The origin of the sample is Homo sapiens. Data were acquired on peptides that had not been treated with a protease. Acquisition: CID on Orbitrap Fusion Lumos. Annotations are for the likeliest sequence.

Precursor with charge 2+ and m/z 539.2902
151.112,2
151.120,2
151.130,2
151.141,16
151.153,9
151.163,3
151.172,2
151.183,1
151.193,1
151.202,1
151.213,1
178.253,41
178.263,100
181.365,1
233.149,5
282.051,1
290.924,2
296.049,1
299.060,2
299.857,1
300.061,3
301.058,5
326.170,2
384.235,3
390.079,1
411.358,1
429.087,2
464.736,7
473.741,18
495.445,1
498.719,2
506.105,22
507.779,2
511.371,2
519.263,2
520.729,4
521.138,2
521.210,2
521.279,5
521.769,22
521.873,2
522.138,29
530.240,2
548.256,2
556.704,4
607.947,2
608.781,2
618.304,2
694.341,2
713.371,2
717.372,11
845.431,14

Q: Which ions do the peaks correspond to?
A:
* 233.149 = y2 +TL
* 694.341 = y6
* 384.235 = b3 +RQV
* 618.304 = b5 +SM[+15.9949]
* 717.372 = b6 +V
* 845.431 = b7 +Q
* 473.741 = b8^2 +T
* 464.736 = b8-H2O^2

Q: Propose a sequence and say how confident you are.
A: RQVSM[+15.9949]VQTL - 0.99

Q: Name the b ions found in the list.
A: b3, b5, b6, b7 and b8.